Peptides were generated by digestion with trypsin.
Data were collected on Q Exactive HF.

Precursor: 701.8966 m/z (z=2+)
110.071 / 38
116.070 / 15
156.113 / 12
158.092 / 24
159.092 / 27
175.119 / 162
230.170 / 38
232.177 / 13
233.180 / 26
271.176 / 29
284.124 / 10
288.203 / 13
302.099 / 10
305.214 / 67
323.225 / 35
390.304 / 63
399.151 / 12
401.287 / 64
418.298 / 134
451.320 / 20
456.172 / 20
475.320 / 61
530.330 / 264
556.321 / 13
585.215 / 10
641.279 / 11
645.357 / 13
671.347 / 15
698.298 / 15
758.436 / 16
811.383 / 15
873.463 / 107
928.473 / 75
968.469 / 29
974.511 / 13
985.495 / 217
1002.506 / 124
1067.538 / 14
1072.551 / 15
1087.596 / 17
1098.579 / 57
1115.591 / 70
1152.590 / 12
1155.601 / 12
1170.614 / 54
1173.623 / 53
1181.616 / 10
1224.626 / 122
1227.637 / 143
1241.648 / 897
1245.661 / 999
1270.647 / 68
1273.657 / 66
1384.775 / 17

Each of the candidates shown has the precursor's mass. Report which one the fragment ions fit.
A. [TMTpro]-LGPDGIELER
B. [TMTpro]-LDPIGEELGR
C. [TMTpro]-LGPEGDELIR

Result: C, [TMTpro]-LGPEGDELIR.

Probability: 99%
Assignments:
175.119: y1
288.203: y2
401.287: y3
530.330: y4
645.357: y5
928.473: y8
985.495: y9
418.298: b1
475.320: b2
758.436: b5
873.463: b6
1002.506: b7
1115.591: b8
158.092: y1-17
271.176: y2-17
968.469: y9-17
390.304: a1
974.511: a7
1087.596: a8
284.124: internal-GPE
302.099: internal-EGD
399.151: internal-PEGD
641.279: internal-PEGDEL
305.214: whole tag